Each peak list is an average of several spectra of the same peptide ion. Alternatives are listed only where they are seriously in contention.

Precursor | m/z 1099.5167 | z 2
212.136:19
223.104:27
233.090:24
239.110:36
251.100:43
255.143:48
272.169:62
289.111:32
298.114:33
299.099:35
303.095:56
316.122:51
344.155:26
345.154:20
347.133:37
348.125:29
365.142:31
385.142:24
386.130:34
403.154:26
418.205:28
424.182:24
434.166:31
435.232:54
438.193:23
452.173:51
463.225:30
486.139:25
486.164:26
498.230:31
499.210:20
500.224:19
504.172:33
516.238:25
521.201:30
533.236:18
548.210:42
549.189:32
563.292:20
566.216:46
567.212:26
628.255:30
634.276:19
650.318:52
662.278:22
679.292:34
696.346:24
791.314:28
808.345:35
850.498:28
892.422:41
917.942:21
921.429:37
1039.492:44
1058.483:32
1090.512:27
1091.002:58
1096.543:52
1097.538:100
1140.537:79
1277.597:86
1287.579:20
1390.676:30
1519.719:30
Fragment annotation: 223.10: a2, 233.09: b2-H2O, 239.11: internal HT, 251.10: b2, 255.14: y2-NH3, 272.17: y2, 289.11: internal SNS, 298.11: internal NSN-H2O, 316.12: internal NSN, 344.16: internal QSQ, 347.13: b3-H2O, 365.14: b3, 403.15: internal SNSN, 418.21: y3-NH3, 424.18: a4, 434.17: b4-H2O, 435.23: y3, 452.17: b4, 500.22: internal HTFN, 548.21: b5-H2O, 549.19: b5-NH3, 563.29: y4, 566.22: b5, 567.21: b5 isotope, 650.32: y5, 662.28: b6-NH3, 679.29: b6, 791.31: b7-NH3, 808.35: b7, 892.42: y7, 921.43: b8, 1039.49: y8, 1058.48: b9, 1090.51: precursor-H2O 2+, 1091.00: precursor-NH3 2+, 1140.54: y9, 1277.60: y10, 1390.68: y11, 1519.72: y12
Putative peptide: YSNSNIEIHTFNQSQYPR
ID confidence: 99%
Molecular formula: C96H140N28O32
Bonds covered: 14 of 17
Stretches of unproven order: Y1-S2, N12-Q13, P17-R18

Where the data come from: The biological material was derived from Zea mays. Ions fragmented via CID.